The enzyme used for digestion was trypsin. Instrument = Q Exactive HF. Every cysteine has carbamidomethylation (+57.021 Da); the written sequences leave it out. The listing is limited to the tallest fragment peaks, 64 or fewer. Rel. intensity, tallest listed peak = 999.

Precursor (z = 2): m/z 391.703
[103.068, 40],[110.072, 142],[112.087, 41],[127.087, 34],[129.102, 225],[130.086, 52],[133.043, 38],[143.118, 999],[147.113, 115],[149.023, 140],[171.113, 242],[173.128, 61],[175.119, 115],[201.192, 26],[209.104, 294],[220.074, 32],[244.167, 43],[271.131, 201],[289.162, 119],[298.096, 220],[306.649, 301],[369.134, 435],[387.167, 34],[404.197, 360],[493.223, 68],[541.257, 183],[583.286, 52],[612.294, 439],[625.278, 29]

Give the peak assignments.
110.072,imm. H
129.102,y1-H2O
130.086,y1-NH3
133.043,imm. C(cam)
143.118,a2
147.113,y1
171.113,b2
209.104,int. AH
244.167,y2
271.131,y4(2+)
298.096,int. HC
306.649,y5(2+)
369.134,int. AHC
387.167,y3-NH3
404.197,y3
541.257,y4
612.294,y5

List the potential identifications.
AVAHCPK [99%]

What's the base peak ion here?
m/z 143.118 is assigned as a2, that is, the first 2 residues (AV), charge 1+, minus CO.

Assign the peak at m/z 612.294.
mz=612.294; ion=y5; description=the last 5 residues (AHCPK), charge 1+